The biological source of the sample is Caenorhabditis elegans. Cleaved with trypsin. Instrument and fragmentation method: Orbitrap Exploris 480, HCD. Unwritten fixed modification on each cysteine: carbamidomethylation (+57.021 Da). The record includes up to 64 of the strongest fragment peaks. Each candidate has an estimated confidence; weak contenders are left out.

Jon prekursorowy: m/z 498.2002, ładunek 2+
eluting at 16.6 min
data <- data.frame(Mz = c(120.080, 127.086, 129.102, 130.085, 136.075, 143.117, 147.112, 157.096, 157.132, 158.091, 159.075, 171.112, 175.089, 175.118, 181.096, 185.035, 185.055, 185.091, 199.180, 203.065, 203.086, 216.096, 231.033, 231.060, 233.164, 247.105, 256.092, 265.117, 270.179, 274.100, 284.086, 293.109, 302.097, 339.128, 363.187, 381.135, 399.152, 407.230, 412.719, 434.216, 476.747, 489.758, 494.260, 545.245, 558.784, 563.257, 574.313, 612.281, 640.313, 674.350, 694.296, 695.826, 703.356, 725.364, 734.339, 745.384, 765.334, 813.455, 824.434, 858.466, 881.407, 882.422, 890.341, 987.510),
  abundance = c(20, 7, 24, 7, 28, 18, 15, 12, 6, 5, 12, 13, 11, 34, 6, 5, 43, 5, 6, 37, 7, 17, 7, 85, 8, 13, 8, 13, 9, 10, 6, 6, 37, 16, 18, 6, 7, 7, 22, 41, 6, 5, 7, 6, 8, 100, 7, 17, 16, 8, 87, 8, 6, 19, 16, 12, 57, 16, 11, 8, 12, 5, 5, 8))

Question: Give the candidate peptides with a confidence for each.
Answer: DDAMECVR
Match probability: 0.99

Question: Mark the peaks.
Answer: 158.091 y1-NH3; 175.089 int. AM-CO; 175.118 y1; 203.065 a2; 203.086 int. AM; 231.060 b2; 274.100 a3; 284.086 b3-H2O; 302.097 b3; 434.216 y3; 545.245 y4-H2O; 563.257 y4; 694.296 y5; 765.334 y6

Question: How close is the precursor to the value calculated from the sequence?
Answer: Using the theoretical m/z of 498.1997, one obtains an error of +1.0 ppm.

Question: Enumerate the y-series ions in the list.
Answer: y1, y3, y4, y5 and y6.